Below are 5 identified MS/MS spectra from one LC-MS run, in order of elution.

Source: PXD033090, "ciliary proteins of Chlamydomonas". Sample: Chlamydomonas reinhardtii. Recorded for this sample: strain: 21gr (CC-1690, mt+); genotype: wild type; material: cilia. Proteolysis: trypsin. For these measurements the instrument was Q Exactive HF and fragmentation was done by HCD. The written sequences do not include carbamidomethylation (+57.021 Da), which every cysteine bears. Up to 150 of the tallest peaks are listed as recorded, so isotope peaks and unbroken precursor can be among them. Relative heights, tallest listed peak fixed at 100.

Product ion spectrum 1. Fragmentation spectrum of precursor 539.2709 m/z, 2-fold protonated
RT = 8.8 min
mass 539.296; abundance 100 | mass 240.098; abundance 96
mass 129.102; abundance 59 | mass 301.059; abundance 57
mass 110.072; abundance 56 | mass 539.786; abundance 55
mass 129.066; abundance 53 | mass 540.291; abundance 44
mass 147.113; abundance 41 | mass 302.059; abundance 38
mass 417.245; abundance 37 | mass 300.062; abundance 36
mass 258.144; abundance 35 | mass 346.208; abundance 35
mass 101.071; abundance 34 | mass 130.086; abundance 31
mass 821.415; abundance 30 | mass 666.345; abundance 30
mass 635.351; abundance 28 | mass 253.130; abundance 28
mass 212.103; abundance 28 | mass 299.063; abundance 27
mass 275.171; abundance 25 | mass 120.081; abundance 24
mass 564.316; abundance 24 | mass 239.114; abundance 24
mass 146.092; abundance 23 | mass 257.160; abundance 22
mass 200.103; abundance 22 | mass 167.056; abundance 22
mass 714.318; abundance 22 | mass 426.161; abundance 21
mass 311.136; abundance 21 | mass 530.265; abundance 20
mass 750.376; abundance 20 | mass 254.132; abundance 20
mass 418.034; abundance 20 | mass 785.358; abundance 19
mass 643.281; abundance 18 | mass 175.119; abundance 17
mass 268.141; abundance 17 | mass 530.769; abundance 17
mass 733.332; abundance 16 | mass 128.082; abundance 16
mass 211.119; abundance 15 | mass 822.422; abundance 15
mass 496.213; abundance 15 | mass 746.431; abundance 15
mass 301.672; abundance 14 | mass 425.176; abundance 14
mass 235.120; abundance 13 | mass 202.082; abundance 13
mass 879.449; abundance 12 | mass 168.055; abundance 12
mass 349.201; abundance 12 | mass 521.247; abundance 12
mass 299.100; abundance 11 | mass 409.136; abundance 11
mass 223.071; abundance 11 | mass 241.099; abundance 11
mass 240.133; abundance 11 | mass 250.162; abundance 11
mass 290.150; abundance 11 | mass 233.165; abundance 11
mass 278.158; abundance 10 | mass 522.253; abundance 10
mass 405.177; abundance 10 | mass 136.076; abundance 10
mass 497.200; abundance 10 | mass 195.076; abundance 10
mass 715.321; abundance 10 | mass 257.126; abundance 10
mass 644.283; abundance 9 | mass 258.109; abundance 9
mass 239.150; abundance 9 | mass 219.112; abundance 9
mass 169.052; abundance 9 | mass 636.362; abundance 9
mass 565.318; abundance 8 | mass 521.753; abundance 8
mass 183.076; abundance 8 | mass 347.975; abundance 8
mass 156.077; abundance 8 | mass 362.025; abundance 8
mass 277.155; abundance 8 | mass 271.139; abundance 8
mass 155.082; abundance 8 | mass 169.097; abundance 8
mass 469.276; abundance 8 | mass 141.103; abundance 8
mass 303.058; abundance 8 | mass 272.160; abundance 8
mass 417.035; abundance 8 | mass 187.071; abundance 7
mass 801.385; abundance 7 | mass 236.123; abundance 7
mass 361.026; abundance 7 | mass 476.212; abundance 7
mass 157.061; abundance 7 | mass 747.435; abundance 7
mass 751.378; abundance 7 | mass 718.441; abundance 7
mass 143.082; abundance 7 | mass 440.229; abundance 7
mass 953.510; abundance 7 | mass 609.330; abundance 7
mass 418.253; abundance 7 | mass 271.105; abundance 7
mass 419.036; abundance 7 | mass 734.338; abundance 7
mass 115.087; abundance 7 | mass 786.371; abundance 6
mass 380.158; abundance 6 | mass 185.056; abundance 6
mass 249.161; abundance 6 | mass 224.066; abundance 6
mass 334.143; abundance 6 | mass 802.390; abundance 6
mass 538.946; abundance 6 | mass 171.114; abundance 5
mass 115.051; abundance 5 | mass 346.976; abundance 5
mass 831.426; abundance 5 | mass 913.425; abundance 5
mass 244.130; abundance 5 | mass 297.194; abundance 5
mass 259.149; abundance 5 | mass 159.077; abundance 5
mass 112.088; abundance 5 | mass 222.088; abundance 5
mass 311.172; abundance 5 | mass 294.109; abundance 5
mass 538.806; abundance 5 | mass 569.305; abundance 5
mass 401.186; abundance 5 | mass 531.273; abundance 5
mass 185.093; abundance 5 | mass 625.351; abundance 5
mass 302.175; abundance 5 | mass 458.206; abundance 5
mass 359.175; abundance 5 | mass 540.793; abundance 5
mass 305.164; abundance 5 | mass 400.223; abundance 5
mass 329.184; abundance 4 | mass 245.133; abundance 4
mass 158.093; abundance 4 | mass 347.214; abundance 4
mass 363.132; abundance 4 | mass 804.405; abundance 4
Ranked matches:
1. QQADAFAAQK: 99%
Peaks accounted for:
* 101.071 = a1
* 120.081 = immonium F
* 129.102 = y1-H2O
* 130.086 = y1-NH3
* 147.113 = y1
* 239.114 = b2-H2O
* 240.098 = b2-NH3
* 241.099 = b2-NH3 13C
* 257.126 = b2
* 257.160 = y2-H2O
* 258.109 = internal ADA
* 258.144 = y2-NH3
* 259.149 = y2-NH3 13C
* 271.139 = internal AAQ
* 275.171 = y2
* 290.150 = internal AFA
* 311.136 = b3-NH3
* 329.184 = y3-NH3
* 346.208 = y3
* 347.214 = y3 13C
* 400.223 = y4-NH3
* 405.177 = internal ADAF
* 417.245 = y4
* 418.253 = y4 13C
* 425.176 = b4-H2O
* 426.161 = b4-NH3
* 496.213 = b5-H2O
* 497.200 = b5-NH3
* 530.265 = precursor-H2O++
* 530.769 = precursor-H2O++ 13C
* 531.273 = precursor-H2O++ 13C2
* 564.316 = y5
* 565.318 = y5 13C
* 635.351 = y6
* 643.281 = b6-H2O
* 644.283 = b6-H2O 13C
* 714.318 = b7-H2O
* 715.321 = b7-H2O 13C
* 750.376 = y7
* 751.378 = y7 13C
* 785.358 = b8-H2O
* 821.415 = y8
* 822.422 = y8 13C

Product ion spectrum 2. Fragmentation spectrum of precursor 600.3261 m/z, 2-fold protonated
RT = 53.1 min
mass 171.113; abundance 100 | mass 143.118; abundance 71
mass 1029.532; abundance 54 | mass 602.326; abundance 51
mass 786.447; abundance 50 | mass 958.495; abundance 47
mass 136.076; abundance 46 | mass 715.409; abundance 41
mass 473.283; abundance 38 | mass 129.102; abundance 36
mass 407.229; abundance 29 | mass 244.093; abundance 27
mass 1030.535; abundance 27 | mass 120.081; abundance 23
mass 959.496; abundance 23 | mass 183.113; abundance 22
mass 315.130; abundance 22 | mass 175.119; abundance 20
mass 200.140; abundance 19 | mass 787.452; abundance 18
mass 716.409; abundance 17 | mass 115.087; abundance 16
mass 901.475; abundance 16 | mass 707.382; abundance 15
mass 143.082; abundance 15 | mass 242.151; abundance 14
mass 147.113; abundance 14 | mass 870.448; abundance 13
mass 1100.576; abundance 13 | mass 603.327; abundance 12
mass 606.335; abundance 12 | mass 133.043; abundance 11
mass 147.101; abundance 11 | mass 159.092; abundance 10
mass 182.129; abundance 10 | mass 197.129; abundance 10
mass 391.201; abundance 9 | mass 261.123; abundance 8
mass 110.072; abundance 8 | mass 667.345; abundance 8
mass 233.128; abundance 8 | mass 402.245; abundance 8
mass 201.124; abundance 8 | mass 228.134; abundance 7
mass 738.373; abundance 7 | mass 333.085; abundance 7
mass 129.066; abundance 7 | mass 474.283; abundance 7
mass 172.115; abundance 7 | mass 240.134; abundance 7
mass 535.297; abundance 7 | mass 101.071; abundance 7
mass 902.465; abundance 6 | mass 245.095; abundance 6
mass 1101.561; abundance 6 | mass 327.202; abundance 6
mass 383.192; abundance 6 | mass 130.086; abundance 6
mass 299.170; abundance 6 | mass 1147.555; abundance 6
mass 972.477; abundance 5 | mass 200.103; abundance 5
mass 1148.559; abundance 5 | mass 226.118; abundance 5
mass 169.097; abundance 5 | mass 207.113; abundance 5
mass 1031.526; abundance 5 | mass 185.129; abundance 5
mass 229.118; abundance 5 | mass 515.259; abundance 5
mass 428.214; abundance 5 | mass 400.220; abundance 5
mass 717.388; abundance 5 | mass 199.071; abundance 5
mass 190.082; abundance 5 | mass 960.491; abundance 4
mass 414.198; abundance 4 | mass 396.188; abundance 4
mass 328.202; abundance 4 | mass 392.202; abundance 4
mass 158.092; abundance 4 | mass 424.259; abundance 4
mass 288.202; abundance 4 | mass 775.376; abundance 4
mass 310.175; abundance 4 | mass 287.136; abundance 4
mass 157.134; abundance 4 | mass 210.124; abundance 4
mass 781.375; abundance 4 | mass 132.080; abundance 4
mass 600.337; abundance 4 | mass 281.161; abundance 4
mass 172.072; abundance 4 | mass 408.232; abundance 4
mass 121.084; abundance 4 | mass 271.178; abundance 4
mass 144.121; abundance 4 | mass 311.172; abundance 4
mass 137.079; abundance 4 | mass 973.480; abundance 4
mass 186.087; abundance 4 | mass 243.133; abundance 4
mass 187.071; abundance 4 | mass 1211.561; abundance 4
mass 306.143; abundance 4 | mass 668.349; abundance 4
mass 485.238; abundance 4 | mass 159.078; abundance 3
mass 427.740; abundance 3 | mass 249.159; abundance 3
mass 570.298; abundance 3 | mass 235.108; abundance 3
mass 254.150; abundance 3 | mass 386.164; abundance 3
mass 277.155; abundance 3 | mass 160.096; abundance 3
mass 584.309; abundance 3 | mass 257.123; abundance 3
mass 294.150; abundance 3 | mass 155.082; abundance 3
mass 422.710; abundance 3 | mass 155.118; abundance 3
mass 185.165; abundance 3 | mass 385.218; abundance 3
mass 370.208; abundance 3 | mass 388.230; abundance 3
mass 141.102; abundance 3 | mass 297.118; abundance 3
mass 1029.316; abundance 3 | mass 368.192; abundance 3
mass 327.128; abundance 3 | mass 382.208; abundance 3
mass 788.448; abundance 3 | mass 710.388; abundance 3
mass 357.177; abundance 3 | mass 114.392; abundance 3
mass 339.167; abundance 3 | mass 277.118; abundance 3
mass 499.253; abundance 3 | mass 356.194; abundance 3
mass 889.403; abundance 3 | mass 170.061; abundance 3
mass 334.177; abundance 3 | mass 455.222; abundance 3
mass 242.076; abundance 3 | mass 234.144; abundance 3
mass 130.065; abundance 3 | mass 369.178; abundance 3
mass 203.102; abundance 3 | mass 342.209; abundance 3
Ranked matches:
1. VAAGDALEANIR: 99%
Peaks accounted for:
* 101.071 = internal AG-CO
* 115.087 = internal AA-CO
* 129.066 = internal AG
* 143.082 = internal AA
* 143.118 = a2
* 144.121 = a2 13C
* 157.134 = internal AL-CO
* 158.092 = y1-NH3
* 159.078 = internal DA-CO
* 171.113 = b2
* 172.115 = b2 13C
* 175.119 = y1
* 185.129 = internal AL
* 186.087 = internal AN
* 187.071 = internal DA
* 200.103 = internal AAG
* 200.140 = internal NI-CO
* 228.134 = internal NI
* 242.151 = b3
* 243.133 = internal LE
* 244.093 = internal AGD
* 245.095 = internal AGD 13C
* 271.178 = y2-NH3
* 281.161 = b4-H2O
* 288.202 = y2
* 297.118 = internal EAN-H2O
* 299.170 = b4
* 315.130 = internal EAN
* 357.177 = internal GDAL
* 385.218 = y3-NH3
* 396.188 = b5-H2O
* 402.245 = y3
* 414.198 = b5
* 428.214 = internal LEAN
* 473.283 = y4
* 474.283 = y4 13C
* 485.238 = b6
* 602.326 = y5
* 603.327 = y5 13C
* 715.409 = y6
* 716.409 = y6 13C
* 786.447 = y7
* 787.452 = y7 13C
* 901.475 = y8
* 958.495 = y9
* 959.496 = y9 13C
* 960.491 = y9 13C2
* 1029.532 = y10
* 1030.535 = y10 13C
* 1100.576 = y11

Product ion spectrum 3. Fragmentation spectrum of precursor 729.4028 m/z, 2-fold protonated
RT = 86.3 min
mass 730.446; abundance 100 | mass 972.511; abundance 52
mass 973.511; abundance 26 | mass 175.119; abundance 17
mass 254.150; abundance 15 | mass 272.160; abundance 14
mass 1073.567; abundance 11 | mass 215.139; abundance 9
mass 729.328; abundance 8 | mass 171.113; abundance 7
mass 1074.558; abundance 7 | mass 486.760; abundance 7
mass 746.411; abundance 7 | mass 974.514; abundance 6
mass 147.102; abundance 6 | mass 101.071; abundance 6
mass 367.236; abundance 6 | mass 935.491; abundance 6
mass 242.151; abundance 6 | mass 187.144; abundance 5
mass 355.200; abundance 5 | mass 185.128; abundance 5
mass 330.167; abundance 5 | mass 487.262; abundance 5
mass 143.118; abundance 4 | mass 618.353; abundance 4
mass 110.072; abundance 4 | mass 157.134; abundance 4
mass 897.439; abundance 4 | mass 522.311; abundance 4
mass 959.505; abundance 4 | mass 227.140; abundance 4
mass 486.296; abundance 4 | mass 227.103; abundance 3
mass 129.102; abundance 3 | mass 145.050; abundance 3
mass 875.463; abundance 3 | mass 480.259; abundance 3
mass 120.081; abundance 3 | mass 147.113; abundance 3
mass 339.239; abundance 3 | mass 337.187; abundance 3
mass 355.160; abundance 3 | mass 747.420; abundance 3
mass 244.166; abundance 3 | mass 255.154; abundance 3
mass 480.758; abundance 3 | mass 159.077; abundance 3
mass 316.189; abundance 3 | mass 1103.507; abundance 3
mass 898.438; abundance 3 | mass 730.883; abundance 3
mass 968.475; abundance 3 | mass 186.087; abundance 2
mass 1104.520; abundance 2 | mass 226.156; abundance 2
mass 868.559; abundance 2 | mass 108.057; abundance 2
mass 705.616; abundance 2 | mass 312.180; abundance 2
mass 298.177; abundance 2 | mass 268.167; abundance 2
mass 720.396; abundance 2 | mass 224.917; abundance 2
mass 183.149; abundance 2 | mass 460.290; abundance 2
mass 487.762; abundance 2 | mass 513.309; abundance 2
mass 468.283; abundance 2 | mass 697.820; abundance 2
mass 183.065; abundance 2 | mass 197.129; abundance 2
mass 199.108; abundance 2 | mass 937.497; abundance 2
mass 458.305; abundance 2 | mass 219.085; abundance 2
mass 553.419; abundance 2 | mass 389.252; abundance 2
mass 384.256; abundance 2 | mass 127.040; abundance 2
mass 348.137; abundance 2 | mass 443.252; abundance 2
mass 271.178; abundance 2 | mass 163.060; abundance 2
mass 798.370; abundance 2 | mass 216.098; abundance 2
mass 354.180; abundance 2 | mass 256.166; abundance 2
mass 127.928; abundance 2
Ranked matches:
1. GLTLTPEQSAALTR: 99%
Peaks accounted for:
* 101.071 = immonium Q
* 143.118 = a2
* 157.134 = internal AL-CO
* 159.077 = internal SA
* 171.113 = b2
* 175.119 = y1
* 185.128 = internal AL
* 187.144 = internal LT-CO
* 197.129 = internal LT-H2O
* 199.108 = internal TP
* 215.139 = internal LT
* 216.098 = internal QS
* 227.103 = internal PE
* 244.166 = a3
* 254.150 = b3-H2O
* 255.154 = b3-H2O 13C
* 256.166 = internal AAL
* 272.160 = b3
* 298.177 = internal TLT-H2O
* 316.189 = internal TLT
* 355.160 = internal PEQ
* 367.236 = b4-H2O
* 389.252 = y3
* 460.290 = y4
* 468.283 = b5-H2O
* 486.296 = b5
* 486.760 = y9++
* 487.262 = y9++ 13C
* 487.762 = y9++ 13C2
* 513.309 = y5-H2O
* 618.353 = y6
* 720.396 = precursor-H2O++
* 746.411 = y7
* 747.420 = y7 13C
* 875.463 = y8
* 972.511 = y9
* 973.511 = y9 13C
* 974.514 = y9 13C2
* 1073.567 = y10

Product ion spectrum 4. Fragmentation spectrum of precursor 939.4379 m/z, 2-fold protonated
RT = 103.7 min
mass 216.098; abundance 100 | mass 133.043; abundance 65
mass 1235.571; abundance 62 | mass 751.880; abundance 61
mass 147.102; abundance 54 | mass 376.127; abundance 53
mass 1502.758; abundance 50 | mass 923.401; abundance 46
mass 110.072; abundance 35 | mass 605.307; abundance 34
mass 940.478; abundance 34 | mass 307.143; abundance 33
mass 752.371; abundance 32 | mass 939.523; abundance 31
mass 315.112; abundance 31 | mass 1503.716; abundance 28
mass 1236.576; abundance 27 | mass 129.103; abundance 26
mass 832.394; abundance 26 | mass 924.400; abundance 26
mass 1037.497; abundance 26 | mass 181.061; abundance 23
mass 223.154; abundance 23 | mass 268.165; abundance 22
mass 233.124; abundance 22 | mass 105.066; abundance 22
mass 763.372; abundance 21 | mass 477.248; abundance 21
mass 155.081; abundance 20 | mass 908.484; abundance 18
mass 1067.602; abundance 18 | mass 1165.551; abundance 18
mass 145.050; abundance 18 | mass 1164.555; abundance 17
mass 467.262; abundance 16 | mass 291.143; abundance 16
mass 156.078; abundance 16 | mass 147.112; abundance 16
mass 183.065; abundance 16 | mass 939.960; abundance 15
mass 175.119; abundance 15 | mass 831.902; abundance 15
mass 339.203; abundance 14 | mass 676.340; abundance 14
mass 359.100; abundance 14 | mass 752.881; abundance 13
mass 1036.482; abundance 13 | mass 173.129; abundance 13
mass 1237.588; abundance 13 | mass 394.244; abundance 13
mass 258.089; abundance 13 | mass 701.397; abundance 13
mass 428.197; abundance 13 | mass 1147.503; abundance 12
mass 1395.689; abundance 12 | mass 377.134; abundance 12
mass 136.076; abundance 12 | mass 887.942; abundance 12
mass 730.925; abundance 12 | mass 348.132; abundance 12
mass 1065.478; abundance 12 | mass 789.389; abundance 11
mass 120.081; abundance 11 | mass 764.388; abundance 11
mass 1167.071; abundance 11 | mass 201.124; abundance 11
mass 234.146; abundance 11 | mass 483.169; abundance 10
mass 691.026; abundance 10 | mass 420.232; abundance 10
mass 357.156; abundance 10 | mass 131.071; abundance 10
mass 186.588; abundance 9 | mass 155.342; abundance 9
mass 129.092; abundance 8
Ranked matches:
1. SQCPGLAQLCSAGAGLCK: 99%
Peaks accounted for:
* 129.103 = y1-H2O
* 133.043 = immonium C(cam)
* 147.112 = y1
* 155.081 = internal PG
* 216.098 = b2
* 258.089 = internal CP
* 268.165 = internal PGL
* 307.143 = y2
* 315.112 = internal CPG
* 339.203 = internal PGLA
* 348.132 = a3
* 359.100 = b3-NH3
* 376.127 = b3
* 377.134 = b3 13C
* 420.232 = y3
* 428.197 = internal CPGL
* 467.262 = internal PGLAQ
* 477.248 = y4
* 605.307 = y6
* 676.340 = y7
* 751.880 = y15++
* 763.372 = y8
* 831.902 = y16++
* 923.401 = y9
* 924.400 = y9 13C
* 1036.482 = y10
* 1147.503 = y11-NH3
* 1164.555 = y11
* 1165.551 = y11 13C
* 1235.571 = y12
* 1236.576 = y12 13C
* 1237.588 = y12 13C2
* 1502.758 = y15

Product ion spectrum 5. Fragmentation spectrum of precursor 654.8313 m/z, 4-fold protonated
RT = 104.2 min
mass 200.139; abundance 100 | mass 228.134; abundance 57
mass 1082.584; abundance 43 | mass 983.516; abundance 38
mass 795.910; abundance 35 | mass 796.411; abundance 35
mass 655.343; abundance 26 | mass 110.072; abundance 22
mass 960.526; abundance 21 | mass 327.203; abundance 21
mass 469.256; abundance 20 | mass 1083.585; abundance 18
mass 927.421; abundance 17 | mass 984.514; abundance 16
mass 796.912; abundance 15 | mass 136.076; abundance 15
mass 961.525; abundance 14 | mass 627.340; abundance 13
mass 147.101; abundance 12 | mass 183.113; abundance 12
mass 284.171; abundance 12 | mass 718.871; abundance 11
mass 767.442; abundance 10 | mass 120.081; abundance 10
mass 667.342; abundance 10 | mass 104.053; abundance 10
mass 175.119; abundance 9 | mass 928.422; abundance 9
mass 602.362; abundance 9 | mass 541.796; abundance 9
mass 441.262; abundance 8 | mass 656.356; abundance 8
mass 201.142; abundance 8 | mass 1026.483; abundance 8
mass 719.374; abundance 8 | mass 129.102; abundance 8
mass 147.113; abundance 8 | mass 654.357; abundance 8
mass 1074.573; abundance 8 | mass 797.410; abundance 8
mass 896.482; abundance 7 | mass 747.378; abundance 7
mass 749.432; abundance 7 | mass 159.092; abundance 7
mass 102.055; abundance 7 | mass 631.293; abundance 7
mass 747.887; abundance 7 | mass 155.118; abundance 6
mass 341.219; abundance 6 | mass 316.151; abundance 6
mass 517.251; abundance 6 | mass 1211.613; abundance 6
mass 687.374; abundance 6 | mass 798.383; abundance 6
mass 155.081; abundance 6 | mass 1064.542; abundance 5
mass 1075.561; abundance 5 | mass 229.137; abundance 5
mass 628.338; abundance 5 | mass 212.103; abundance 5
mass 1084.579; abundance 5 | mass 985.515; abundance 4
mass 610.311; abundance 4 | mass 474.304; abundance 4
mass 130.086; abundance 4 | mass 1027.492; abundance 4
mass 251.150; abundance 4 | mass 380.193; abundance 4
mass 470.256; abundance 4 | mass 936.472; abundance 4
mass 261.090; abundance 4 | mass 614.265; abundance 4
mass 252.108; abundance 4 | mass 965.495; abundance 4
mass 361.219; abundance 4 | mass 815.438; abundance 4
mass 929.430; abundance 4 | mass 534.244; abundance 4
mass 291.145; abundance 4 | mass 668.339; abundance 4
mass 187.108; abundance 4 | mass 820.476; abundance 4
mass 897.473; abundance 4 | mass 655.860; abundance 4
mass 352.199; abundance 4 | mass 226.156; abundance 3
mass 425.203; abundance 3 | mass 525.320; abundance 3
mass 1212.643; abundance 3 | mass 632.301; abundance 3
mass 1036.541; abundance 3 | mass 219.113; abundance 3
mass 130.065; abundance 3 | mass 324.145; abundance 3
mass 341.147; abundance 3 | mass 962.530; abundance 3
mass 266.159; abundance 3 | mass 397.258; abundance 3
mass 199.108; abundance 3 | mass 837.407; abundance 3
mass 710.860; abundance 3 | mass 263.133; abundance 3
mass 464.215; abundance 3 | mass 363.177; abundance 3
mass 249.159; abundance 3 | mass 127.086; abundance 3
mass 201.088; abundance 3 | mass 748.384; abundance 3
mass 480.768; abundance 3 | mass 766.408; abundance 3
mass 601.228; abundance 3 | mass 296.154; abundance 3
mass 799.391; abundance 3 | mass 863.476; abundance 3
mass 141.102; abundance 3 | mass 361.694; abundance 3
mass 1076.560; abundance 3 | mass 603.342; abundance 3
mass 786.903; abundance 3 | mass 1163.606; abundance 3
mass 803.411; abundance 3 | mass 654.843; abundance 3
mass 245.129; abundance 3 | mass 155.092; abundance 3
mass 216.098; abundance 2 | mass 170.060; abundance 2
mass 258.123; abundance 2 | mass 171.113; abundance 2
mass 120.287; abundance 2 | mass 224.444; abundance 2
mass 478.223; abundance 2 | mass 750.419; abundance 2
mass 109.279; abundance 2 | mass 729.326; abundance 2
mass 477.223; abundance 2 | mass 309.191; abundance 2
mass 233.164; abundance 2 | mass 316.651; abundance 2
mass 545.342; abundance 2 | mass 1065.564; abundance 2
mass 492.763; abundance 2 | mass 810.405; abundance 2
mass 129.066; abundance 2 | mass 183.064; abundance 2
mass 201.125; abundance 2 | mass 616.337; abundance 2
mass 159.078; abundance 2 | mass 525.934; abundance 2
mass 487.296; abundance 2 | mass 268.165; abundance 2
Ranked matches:
1. TPKPNEMEVPGPGAHNPNFGALSVR: 99%
Peaks accounted for:
* 102.055 = immonium E
* 104.053 = immonium M
* 110.072 = immonium H
* 120.081 = immonium F
* 171.113 = a2
* 175.119 = y1
* 199.108 = b2
* 212.103 = internal GPG
* 309.191 = b3-H2O
* 327.203 = b3
* 341.147 = internal PNE
* 361.219 = y3
* 363.177 = internal PGAH
* 380.193 = internal PGPGA
* 464.215 = b8++
* 474.304 = y4
* 477.223 = internal PGAHN
* 480.768 = y9++
* 517.251 = internal PGPGAH
* 545.342 = y5
* 601.228 = internal PNEME
* 602.362 = y6
* 667.342 = b6
* 718.871 = y14++
* 719.374 = y14++ 13C
* 747.378 = y15++
* 749.432 = y7
* 786.903 = y16-H2O++
* 795.910 = y16++
* 796.411 = y16++ 13C
* 796.912 = y16++ 13C2
* 797.410 = y16++ 13C3
* 798.383 = b7
* 799.391 = b7 13C
* 863.476 = y8
* 927.421 = b8
* 928.422 = b8 13C
* 929.430 = b8 13C2
* 960.526 = y9
* 961.525 = y9 13C
* 962.530 = y9 13C2
* 1026.483 = b9
* 1027.492 = b9 13C
* 1074.573 = y10
Probable co-eluting peptide: NIVSELEQLHK [z=2] - y1 147.113, b2 228.134, y2 284.171, y3 397.258, y5 654.357, y6 767.442, y7 896.482, y8 983.516, y9 1082.584, b10 1163.606